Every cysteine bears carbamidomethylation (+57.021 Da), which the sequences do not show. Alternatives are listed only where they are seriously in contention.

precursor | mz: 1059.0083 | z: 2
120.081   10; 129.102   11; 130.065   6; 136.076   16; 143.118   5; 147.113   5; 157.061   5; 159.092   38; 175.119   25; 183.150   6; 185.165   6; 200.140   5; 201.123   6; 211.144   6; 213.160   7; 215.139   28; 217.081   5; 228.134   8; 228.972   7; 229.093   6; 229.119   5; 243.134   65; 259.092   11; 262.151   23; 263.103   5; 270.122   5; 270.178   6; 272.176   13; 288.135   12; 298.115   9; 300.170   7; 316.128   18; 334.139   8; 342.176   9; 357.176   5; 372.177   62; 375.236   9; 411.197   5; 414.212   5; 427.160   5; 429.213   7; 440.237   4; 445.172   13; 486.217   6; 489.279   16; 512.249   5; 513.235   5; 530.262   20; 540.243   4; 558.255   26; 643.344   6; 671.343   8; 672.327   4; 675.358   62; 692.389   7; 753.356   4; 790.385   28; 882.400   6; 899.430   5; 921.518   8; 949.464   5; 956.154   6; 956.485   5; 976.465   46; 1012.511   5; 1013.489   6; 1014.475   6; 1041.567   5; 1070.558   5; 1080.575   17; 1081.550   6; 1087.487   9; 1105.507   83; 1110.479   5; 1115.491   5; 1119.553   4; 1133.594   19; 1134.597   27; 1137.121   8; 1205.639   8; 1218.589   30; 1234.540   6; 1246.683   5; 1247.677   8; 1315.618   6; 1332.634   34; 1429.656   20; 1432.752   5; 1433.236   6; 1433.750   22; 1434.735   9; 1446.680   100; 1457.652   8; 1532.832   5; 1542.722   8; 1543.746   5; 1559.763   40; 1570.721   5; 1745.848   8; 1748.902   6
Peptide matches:
1. LEEWINNIEWDWNISR, probability 99%
Molecular formula: C97H137N25O29
Theoretical neutral mass: 2116.0014 Da
Error: +0.3 ppm
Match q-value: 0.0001
Precursor neutral mass: 2116.002 Da
Explained peaks: 175.119 = y1 | 262.151 = y2 | 375.236 = y3 | 489.279 = y4 | 675.358 = y5 | 790.385 = y6 | 976.465 = y7 | 1105.507 = y8 | 1218.589 = y9 | 1332.634 = y10 | 1446.680 = y11 | 1559.763 = y12 | 1745.848 = y13 | 243.134 = b2 | 372.177 = b3 | 558.255 = b4 | 671.343 = b5 | 899.430 = b7 | 1012.511 = b8 | 1087.487 = y8-H2O | 1315.618 = y10-NH3 | 1429.656 = y11-NH3 | 1542.722 = y12-NH3 | 540.243 = b4-H2O | 882.400 = b7-NH3 | 215.139 = a2 | 530.262 = a4 | 643.344 = a5 | 200.140 = internal-IN-CO | 201.123 = internal-IS | 228.134 = internal-IN | 229.093 = internal-NN | 259.092 = internal-EE | 272.176 = internal-WI-CO | 288.135 = internal-EW-CO | 300.170 = internal-WI | 316.128 = internal-EW | 342.176 = internal-INN | 357.176 = internal-NIE | 414.212 = internal-WIN | 427.160 = internal-EEW-H2O | 429.213 = internal-EWI | 445.172 = internal-EEW | 159.092 = imm W
Probably co-isolated: VLGVNTVWLPDGSVQYVIR (2+, m/z 1058.08): 213.160 = b2 | 921.518 = y8 | 1133.594 = y10 | 1246.683 = y11 | 1432.752 = y12

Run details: Sample conditions: organism: Metallosphaera javensis; material: whole cells; treatment: none (host monoculture). Protein digestion was performed with trypsin. Mass spectrometer: Orbitrap Exploris 480. Fragmentation method: HCD.